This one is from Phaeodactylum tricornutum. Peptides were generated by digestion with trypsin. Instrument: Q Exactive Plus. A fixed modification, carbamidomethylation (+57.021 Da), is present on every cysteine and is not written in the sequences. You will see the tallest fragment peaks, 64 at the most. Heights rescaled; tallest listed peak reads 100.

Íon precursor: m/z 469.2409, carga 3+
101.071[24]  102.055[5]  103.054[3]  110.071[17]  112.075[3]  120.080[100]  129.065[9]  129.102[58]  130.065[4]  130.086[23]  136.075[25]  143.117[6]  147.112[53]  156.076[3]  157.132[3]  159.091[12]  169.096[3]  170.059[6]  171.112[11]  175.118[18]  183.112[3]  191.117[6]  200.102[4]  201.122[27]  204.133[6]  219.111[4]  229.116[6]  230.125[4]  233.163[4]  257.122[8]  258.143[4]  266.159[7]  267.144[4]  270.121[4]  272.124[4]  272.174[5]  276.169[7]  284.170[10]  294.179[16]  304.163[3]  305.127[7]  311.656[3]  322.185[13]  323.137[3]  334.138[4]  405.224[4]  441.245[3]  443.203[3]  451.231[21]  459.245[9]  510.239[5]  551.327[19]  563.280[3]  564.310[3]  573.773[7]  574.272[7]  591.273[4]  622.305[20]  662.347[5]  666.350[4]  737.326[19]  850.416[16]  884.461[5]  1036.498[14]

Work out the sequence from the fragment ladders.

For precursor m/z 469.2409 and charge 3+: neutral mass 1404.701 Da.

y series from the C-terminal end, starting value H2O + H+ (19.018):
y1 175.118: +156.100 = R
y2 322.185: +147.067 = F
y3 459.245: +137.060 = H
y4 622.305: +163.060 = Y
y5 737.326: +115.021 = D
y6 850.416: +113.090 = L/I
y7 1036.498: +186.082 = W
Mass difference, last y ion to MH+: 369.21 = an unresolved gap

From these steps alone: [369.21 Da]WLDYHFR. Read L as L or I.

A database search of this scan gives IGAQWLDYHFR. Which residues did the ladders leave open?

- IGAQ: calculated 369.201, observed 369.21
Total: 1404.694 Da calculated, 1404.701 Da from the precursor.

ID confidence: near certain, 99%
Assigned peaks: 120.080 imm(F); 201.122 int. LD-CO; 136.075 imm(Y); 101.071 imm(Q); 622.305 y4; 737.326 y5; 175.118 y1; 110.071 imm(H); 850.416 y6; 1036.498 y7; 322.185 y2; 159.091 imm(W); 171.112 b2; 459.245 y3; 129.065 int. GA; 257.122 int. GAQ; 574.272 y8-NH3++; 573.773 y8-H2O++; 229.116 int. LD; 143.117 a2; 510.239 y7-NH3++; 200.102 int. AQ; 230.125 y3++; 443.203 int. GAQW; 311.656 y4++
Likely co-fragmented peptide: VKVGDYVDIFADPAVHK [z=4] - 147.112 y1; 284.170 y2; 551.327 y5; 662.347 b6; 666.350 y6; 884.461 y8